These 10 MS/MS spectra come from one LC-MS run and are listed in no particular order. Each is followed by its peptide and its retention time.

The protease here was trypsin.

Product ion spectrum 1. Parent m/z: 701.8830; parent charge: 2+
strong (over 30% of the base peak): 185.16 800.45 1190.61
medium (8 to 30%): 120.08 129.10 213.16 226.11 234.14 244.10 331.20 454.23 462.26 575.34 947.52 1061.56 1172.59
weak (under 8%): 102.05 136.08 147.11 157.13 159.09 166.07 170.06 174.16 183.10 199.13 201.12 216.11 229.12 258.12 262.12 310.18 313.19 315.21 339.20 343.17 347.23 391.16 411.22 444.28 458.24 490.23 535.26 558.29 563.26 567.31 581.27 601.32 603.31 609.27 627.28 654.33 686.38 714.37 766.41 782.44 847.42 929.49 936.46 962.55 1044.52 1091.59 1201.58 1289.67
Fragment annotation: immonium E (102.05); immonium F (120.08); y1 (147.11); a2 (185.16); LS internal (201.12); b2 (213.16); VE internal (229.12); y2 (234.14); NF internal (262.12); PQL internal (339.20); y3 (347.23); ENF internal (391.16); PQLD internal (454.23); y4 (462.26); VENF internal (490.23); PQLDL internal (567.31); y5 (575.34); b5 (603.31); y6-NH3 (686.38); y7-H2O (782.44); y7 (800.45); y8 (947.52); y9 (1061.56); y10-H2O (1172.59); y10 (1190.61); y11 (1289.67)
Candidate: IVENFPQLDLSK
Est. probability: 99%
Other possibilities: n/a
Eluted at 45.3 min

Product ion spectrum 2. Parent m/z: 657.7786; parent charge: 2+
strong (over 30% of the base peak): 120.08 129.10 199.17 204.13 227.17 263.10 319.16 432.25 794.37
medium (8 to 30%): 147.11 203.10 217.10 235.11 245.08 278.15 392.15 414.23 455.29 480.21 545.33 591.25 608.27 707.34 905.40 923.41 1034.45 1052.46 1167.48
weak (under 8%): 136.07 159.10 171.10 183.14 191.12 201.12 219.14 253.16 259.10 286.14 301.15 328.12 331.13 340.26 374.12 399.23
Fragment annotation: immonium F (120.08); a2 (235.11); DE internal (245.08); b2 (263.10); y2 (278.15); QSD internal (331.13); y4 (480.21); y5-NH3 (591.25); y5 (608.27); y6 (707.34); y7 (794.37); y8-H2O (905.40); y8 (923.41); y9-H2O (1034.45); y9 (1052.46); y10 (1167.48)
Candidate: FDEESVQSDMK
Est. probability: 99%
Other possibilities: n/a
Eluted at 14.1 min

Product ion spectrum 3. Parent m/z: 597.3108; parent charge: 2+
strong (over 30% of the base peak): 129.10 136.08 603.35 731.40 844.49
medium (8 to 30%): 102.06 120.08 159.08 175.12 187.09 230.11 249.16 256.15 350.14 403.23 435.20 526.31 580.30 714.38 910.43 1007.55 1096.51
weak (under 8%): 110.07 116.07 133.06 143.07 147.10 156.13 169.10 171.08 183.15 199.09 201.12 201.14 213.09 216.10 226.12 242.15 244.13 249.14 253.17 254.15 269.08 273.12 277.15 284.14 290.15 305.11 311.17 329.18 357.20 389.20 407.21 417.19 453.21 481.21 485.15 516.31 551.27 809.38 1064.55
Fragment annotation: immonium Y (136.08); y1 (175.12); SL internal (201.12); QS internal (216.10); IQ internal (242.15); YI-CO internal (249.16); y2-NH3 (273.12); YI internal (277.15); y2 (290.15); IQS-H2O internal (311.17); IQS internal (329.18); b3 (350.14); y6-H2O²⁺ (357.20); y3 (403.23); y4 (516.31); y5 (603.35); y6-NH3 (714.38); y6 (731.40); y7 (844.49); y8 (1007.55)
Candidate: DAYIQSLIDR
Est. probability: 99%
Other possibilities: n/a
Eluted at 45.0 min

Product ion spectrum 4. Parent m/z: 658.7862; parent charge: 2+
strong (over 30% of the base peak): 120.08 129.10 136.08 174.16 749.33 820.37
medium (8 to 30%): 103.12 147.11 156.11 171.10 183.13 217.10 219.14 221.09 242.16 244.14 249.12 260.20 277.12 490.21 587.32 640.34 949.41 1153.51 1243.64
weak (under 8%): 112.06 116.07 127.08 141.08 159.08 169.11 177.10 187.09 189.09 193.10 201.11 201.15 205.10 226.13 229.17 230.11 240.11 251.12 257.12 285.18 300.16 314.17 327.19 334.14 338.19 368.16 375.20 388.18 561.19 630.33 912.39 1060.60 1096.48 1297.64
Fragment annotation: immonium F (120.08); y1-H2O (129.10); immonium Y (136.08); a2 (193.10); b2 (221.09); y2 (260.20); GFE internal (334.14); b3 (368.16); y7 (749.33); y8 (820.37); y9 (949.41); y10 (1096.48); y11 (1153.51)
Candidate: YGFEAGSDDDIK
Est. probability: 99%
Other possibilities: n/a
Eluted at 17.9 min

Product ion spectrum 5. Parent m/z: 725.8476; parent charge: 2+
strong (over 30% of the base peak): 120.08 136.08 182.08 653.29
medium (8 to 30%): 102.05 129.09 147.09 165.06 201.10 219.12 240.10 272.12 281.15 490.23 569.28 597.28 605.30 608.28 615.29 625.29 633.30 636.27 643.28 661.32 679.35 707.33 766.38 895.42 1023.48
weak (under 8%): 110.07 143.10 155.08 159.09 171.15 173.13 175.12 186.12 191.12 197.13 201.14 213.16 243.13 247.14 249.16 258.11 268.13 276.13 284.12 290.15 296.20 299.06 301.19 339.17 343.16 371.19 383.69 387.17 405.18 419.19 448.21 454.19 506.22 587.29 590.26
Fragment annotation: immonium E (102.05); immonium F (120.08); immonium Y (136.08); y1 (182.08); a2 (191.12); b2-H2O (201.10); EQ-H2O internal (240.10); FV internal (247.14); EQ internal (258.11); AAE internal (272.12); QF internal (276.13); y2 (281.15); b3 (290.15); AAEA internal (343.16); LEQ internal (371.19); EQF-H2O internal (387.17); EQF internal (405.18); b4 (419.19); b5 (490.23); b6 (653.29); b7 (766.38); b8 (895.42); b9 (1023.48)
Candidate: FAAEAYLEQFVY
Est. probability: 99%
Other possibilities: n/a
Eluted at 81.5 min

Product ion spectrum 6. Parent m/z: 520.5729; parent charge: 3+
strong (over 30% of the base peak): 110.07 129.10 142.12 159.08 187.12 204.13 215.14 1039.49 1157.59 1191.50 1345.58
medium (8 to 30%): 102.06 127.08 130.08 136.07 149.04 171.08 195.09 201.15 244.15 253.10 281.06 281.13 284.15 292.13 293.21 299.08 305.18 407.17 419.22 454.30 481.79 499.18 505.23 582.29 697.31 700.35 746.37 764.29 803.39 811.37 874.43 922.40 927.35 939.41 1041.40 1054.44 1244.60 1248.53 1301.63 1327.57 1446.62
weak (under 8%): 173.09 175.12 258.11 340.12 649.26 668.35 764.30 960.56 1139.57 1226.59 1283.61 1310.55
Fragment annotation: immonium H (110.07); immonium Y (136.07); y2 (204.13); b2 (215.14); y3 (305.18); PGHD internal (407.17); y4 (419.22); y5 (582.29); y6 (697.31); y7 (811.37); y8-NH3 (922.40); y8 (939.41); y9 (1054.44); y10 (1191.50); y11 (1248.53); y12-H2O (1327.57); y12 (1345.58); y13 (1446.62)
Candidate: ITPGHDQNDYNTGK
Est. probability: 99%
Other possibilities: n/a
Eluted at 5.0 min

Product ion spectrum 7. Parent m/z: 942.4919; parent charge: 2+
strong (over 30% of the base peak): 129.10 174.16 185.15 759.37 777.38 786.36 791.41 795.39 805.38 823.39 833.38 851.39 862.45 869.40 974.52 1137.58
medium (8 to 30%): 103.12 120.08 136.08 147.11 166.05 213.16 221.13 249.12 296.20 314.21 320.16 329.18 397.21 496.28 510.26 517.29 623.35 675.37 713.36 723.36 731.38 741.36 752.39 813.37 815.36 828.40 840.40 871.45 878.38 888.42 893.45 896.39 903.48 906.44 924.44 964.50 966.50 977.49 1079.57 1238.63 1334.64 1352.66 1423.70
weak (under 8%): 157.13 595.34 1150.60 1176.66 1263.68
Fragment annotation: immonium F (120.08); y1-H2O (129.10); immonium Y (136.08); y1 (147.11); b3-H2O (296.20); b3 (314.21); y3-H2O (329.18); y5 (517.29); y7 (675.37); y15-NH3²⁺ (777.38); b8-NH3 (893.45); y9 (903.48); y10 (974.52); y11 (1137.58); y12 (1238.63); y13 (1352.66); y14 (1423.70)
Candidate: IVTFANTYALDSAAVEAK
Est. probability: 99%
Other possibilities: n/a
Eluted at 46.9 min

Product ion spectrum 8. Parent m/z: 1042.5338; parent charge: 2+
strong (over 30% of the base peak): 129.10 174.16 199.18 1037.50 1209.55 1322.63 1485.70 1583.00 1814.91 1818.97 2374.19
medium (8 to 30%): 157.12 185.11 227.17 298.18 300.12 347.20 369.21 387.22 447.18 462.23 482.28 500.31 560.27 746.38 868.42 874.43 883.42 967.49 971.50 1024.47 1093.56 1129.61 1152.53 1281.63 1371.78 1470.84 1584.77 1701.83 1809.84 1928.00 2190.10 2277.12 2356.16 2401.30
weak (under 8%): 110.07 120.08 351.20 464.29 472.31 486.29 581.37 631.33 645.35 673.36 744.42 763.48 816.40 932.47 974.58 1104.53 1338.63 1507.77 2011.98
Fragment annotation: y3 (347.20); b4-H2O (369.21); b4 (387.22); y4 (462.23); a5 (472.31); b5 (500.31); b6-H2O (581.37); b7-H2O (744.42); y7 (746.38); y8 (874.43); y9 (1037.50); y10 (1152.53); y11 (1209.55); y12 (1322.63); y13 (1485.70); y14 (1584.77)
Candidate: LATTLVYLGDYQNAVDTAR
Est. probability: 99%
Other possibilities: n/a
Eluted at 52.9 min

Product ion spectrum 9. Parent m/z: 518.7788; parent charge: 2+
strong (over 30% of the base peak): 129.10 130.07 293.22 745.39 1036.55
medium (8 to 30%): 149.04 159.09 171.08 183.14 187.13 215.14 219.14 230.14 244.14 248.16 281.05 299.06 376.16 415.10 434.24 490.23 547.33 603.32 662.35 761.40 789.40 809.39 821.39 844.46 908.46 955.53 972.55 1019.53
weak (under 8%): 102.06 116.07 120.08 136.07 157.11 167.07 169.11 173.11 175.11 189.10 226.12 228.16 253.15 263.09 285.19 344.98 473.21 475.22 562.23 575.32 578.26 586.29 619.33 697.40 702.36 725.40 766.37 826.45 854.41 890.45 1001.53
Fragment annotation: immonium W (159.09); y2 (248.16); y3 (434.24); b4-NH3 (473.21); VM[Oxidation]DI internal (475.22); b4 (490.23); y4 (547.33); b5-NH3 (586.29); b5 (603.32); y5 (662.35); b6-CH4SO (725.40); y6-CH4SO (745.39); a6 (761.40); b6 (789.40); y6 (809.39); b7-CH4SO (826.45); y7-CH4SO (844.46); b7 (890.45); y7 (908.46); precursor (1036.55)
Candidate: KVM[Oxidation]DIWTK
Est. probability: 99%
Other possibilities: n/a
Eluted at 8.3 min

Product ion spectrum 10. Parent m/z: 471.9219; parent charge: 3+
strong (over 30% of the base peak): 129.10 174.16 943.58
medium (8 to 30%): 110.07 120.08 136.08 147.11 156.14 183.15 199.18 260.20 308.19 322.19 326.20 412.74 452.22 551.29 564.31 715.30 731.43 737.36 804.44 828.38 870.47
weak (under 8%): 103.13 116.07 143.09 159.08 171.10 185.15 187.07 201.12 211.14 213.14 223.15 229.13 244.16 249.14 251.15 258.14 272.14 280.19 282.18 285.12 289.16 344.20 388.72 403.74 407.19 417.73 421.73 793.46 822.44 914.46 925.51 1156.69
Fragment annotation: immonium H (110.07); immonium Y (136.08); a2 (223.15); b2 (251.15); y2 (289.16); b3 (322.19); y3 (452.22); y4 (551.29); b5 (564.31); y6 (737.36)
Candidate: HLALEIGEVYNR
Est. probability: 99%
Other possibilities: n/a
Eluted at 35.0 min